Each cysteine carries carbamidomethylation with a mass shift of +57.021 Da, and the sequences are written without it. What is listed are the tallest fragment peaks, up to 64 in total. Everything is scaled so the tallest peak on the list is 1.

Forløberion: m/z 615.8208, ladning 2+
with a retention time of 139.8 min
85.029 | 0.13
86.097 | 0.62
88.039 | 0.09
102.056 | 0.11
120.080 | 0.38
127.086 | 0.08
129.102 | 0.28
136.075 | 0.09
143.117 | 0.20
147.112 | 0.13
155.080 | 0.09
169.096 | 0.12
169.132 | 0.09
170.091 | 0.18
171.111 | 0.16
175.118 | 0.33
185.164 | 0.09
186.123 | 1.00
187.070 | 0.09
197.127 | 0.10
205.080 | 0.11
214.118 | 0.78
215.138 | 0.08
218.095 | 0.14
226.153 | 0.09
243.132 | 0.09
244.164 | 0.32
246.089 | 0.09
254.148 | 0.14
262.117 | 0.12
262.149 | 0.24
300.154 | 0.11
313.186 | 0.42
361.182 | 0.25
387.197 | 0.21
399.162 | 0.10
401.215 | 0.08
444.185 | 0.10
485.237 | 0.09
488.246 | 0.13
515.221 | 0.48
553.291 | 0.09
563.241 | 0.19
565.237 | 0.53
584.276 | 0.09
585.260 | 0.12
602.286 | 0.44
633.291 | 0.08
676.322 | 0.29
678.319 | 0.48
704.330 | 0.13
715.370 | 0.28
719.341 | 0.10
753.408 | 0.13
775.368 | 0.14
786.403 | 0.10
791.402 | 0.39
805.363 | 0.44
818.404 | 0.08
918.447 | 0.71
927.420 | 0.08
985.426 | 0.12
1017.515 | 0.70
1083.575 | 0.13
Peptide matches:
#1 NVVLELSDGER 99%
Elemental formula: C51H87N15O20
Monoisotopic mass: 1229.6252 Da
Error: +1.5 ppm
Share of listed intensity explained: 41%
Bonds covered: 7 of 10
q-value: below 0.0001
Matched peaks: 86.097 Imm-L/I; 88.039 Imm-D; 102.056 Imm-E; 175.118 y1; 186.123 a2; 214.118 b2; 313.186 b3; 361.182 y3; 563.241 y5; 676.322 y6; 805.363 y7; 918.447 y8; 1017.515 y9

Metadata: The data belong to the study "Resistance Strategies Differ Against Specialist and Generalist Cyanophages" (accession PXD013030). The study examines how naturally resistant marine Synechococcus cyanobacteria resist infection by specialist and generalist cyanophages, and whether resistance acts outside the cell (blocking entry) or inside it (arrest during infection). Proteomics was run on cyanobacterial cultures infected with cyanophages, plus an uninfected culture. Sample conditions: organism: Synechococcus; treatment: cyanophage infection. Proteins were cut into peptides with trypsin. Precursors were fragmented using HCD; instrument: Q Exactive.